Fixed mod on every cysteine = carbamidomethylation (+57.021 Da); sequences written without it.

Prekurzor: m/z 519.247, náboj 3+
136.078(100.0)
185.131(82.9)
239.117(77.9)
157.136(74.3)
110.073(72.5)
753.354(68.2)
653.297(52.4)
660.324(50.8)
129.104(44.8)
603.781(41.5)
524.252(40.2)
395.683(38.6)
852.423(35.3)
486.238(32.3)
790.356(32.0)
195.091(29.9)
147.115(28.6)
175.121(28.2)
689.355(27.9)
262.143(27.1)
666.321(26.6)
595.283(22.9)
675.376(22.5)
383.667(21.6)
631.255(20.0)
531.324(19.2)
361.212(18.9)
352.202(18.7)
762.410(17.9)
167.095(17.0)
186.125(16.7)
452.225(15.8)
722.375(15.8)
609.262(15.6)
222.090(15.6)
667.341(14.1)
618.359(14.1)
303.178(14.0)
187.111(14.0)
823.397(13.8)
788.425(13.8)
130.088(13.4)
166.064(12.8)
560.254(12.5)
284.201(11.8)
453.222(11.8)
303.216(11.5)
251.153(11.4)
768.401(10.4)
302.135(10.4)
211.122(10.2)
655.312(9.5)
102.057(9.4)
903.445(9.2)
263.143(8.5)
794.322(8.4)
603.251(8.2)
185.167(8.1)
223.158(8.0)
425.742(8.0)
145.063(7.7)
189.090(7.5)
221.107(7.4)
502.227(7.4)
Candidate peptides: {"YDSHGAYSGSGLVDK": "almost certain"}
Modified residues: none | Share of listed intensity explained: 26% | Bonds covered: 8 of 14 | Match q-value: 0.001 | Precursor neutral mass: 1554.719 Da | Residues the ladder does not order: Y1-A6, G11-L12
Identified fragments:
- Imm-H, 110.073
- y1-18, 129.104
- y1-17, 130.088
- Imm-Y, 136.078
- y1, 147.115
- y2, 262.143
- y3, 361.212
- y5, 531.324
- y6, 618.359
- b6, 631.255
- y7, 675.376
- y8, 762.410
- b7, 794.322
Probable second peptide in the scan: THLSSELHEAYDR (3+, m/z 519.92): y1 175.121, b2 239.117, b3 352.202, y4 524.252, y5 653.297, b6 655.312, b7 768.401, y6 790.356, y7 903.445

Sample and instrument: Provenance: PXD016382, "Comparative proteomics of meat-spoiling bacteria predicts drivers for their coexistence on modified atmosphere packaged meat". Sample conditions: material: bacterial cells; medium: meat simulation medium; time: exponential growth phase. The digesting enzyme was trypsin. Data were collected with HCD fragmentation on Q Exactive HF-X.